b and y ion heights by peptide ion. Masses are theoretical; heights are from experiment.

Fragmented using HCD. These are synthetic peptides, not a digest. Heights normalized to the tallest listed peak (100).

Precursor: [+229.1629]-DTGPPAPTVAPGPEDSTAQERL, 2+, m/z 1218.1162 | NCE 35
288.203[16.0] <y2+>,345.197[55.0] <b1+>,417.246[6.0] <y3+>,446.245[38.0] <b2+>,503.266[75.0] <b3+>
545.304[7.0] <y4+>,600.319[45.0] <b4+>,616.341[9.0] <y5+>,650.312[3.0] <y12++>,685.831[2.0] <y13++>
697.372[14.0] <b5+>,717.389[5.0] <y6+>,768.409[100.0] <b6+>,804.421[90.0] <y7+>,834.415[2.0] <y16++>
865.462[3.0] <b7+>,919.448[14.0] <y8+>,966.509[22.0] <b8+>,966.987[29.0] <y19++>,1065.578[36.0] <b9+>
1136.615[51.0] <b10+>,1145.543[8.0] <y10+>,1152.569[7.0] <b21++>,1202.565[13.0] <y11+>,1290.689[2.0] <b12+>
1299.618[71.0] <y12+>,1370.655[25.0] <y13+>,1469.723[5.0] <y14+>,1516.785[1.0] <b14+>,1570.771[2.0] <y15+>
1631.811[3.0] <b15+>,1667.823[30.0] <y16+>,1738.861[3.0] <y17+>,1835.913[6.0] <y18+>,1932.966[3.0] <y19+>
1989.988[2.0] <y20+>

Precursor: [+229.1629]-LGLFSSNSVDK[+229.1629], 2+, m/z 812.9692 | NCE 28
343.254[28.0] <b1+>,376.276[100.0] <y1+>,400.276[10.0] <b2+>,491.303[17.0] <y2+>,513.360[39.0] <b3+>
590.371[7.0] <y3+>,660.428[27.0] <b4+>,677.403[11.0] <y4+>,747.460[11.0] <b5+>,791.446[13.0] <y5+>
834.492[7.0] <b6+>,878.478[7.0] <y6+>,948.535[12.0] <b7+>,965.510[22.0] <y7+>,1035.567[9.0] <b8+>
1112.578[28.0] <y8+>,1134.636[8.0] <b9+>,1249.663[66.0] <b10+>,1282.684[26.0] <y10+>

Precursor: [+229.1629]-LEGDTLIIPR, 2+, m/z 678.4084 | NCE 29
175.119[9.0] <y1+>,272.172[29.0] <y2+>,343.254[24.0] <b1+>,385.256[11.0] <y3+>,472.297[27.0] <b2+>
498.340[2.0] <y4+>,611.424[2.0] <y5+>,644.345[98.0] <b4+>,712.472[100.0] <y6+>,745.393[10.0] <b5+>
827.499[2.0] <y7+>,858.477[27.0] <b6+>,884.520[26.0] <y8+>,971.561[47.0] <b7+>,1013.563[35.0] <y9+>
1084.645[50.0] <b8+>

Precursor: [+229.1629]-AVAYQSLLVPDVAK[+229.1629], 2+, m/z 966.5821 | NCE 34
301.207[22.0] <b1+>,376.276[23.0] <y1+>,400.276[27.0] <b2+>,447.313[15.0] <y2+>,471.313[32.0] <b3+>
546.381[33.0] <y3+>,634.376[22.0] <b4+>,661.408[3.0] <y4+>,758.461[100.0] <y5+>,762.435[20.0] <b5+>
849.467[18.0] <b6+>,857.529[19.0] <y6+>,962.551[20.0] <b7+>,970.613[12.0] <y7+>,1075.635[27.0] <b8+>
1083.698[4.0] <y8+>,1170.729[8.0] <y9+>,1174.703[24.0] <b9+>,1298.788[2.0] <y10+>,1386.783[2.0] <b11+>
1461.851[1.0] <y11+>,1532.889[2.0] <y12+>

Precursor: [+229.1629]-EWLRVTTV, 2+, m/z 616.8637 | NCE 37
118.086[12.9] <y1+>,219.134[58.1] <y2+>,320.182[9.7] <y3+>,359.213[88.1] <b1+>,407.742[93.5] <b4++>
457.276[10.7] <b5++>,507.800[25.8] <b6++>,545.292[100.0] <b2+>,558.324[44.1] <b7++>,575.351[12.9] <y5+>
658.376[53.8] <b3+>,688.435[12.9] <y6+>,814.477[3.2] <b4+>,874.515[48.4] <y7+>,913.546[3.2] <b5+>

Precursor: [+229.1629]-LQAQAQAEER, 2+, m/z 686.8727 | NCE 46
175.119[100.0] <y1+>,304.162[38.0] <y2+>,343.254[58.0] <b1+>,433.204[6.0] <y3+>,471.313[77.0] <b2+>
504.241[13.0] <y4+>,542.350[46.0] <b3+>,632.300[5.0] <y5+>,670.409[58.0] <b4+>,703.337[13.0] <y6+>
741.446[26.0] <b5+>,831.396[5.0] <y7+>,869.504[12.0] <b6+>,902.433[11.0] <y8+>,940.541[3.0] <b7+>
1030.491[8.0] <y9+>,1069.584[1.0] <b8+>